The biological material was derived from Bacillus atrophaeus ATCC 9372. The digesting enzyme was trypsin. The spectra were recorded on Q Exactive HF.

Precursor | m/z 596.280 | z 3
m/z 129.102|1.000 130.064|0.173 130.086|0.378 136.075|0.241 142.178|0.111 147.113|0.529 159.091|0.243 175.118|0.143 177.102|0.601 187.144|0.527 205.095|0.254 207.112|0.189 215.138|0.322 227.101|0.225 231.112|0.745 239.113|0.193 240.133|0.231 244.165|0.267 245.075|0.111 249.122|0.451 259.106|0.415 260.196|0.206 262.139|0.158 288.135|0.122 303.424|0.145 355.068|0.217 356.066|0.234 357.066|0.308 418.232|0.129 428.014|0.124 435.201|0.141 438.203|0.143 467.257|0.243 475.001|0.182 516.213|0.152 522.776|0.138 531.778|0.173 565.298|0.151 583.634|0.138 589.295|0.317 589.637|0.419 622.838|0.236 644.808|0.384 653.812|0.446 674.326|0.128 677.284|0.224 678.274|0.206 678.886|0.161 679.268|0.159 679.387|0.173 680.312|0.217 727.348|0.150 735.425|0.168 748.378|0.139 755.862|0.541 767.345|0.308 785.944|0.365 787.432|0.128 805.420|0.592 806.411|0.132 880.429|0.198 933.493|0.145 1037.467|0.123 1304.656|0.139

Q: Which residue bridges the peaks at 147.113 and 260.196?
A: Measured gap 113.083 versus residue mass 113.084: a match to leucine or isoleucine (L/I).

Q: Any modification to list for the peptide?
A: No, there is none to report.

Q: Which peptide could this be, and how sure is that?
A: {"EFGFEDEKGSNWTLK": 0.99}

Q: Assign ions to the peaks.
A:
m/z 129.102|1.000[y1-H2O] 130.064|0.173[?] 130.086|0.378[y1-NH3] 136.075|0.241[?] 142.178|0.111[?] 147.113|0.529[y1] 159.091|0.243[imm(W)] 175.118|0.143[?] 177.102|0.601[?] 187.144|0.527[?] 205.095|0.254[?] 207.112|0.189[?] 215.138|0.322[?] 227.101|0.225[?] 231.112|0.745[?] 239.113|0.193[?] 240.133|0.231[?] 244.165|0.267[?] 245.075|0.111[?] 249.122|0.451[a2] 259.106|0.415[b2-H2O] 260.196|0.206[y2] 262.139|0.158[?] 288.135|0.122[?] 303.424|0.145[?] 355.068|0.217[?] 356.066|0.234[?] 357.066|0.308[?] 418.232|0.129[?] 428.014|0.124[?] 435.201|0.141[?] 438.203|0.143[?] 467.257|0.243[y8(2+)] 475.001|0.182[?] 516.213|0.152[?] 522.776|0.138[y9-H2O(2+)] 531.778|0.173[y9(2+)] 565.298|0.151[?] 583.634|0.138[?] 589.295|0.317[y10(2+)] 589.637|0.419[?] 622.838|0.236[?] 644.808|0.384[y11-H2O(2+)] 653.812|0.446[y11(2+)] 674.326|0.128[?] 677.284|0.224[?] 678.274|0.206[?] 678.886|0.161[?] 679.268|0.159[?] 679.387|0.173[?] 680.312|0.217[?] 727.348|0.150[y12(2+)] 735.425|0.168[?] 748.378|0.139[?] 755.862|0.541[y13(2+)] 767.345|0.308[?] 785.944|0.365[?] 787.432|0.128[?] 805.420|0.592[y7] 806.411|0.132[?] 880.429|0.198[?] 933.493|0.145[?] 1037.467|0.123[?] 1304.656|0.139[?]

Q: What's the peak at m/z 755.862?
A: Identity of m/z 755.862: y13(2+) - the last 13 residues (GFEDEKGSNWTLK), charge 2+.

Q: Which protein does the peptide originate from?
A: RNase H type-1 domain-containing protein (BATR1942_08835, A0ABM5LY99), residues 45 to 59.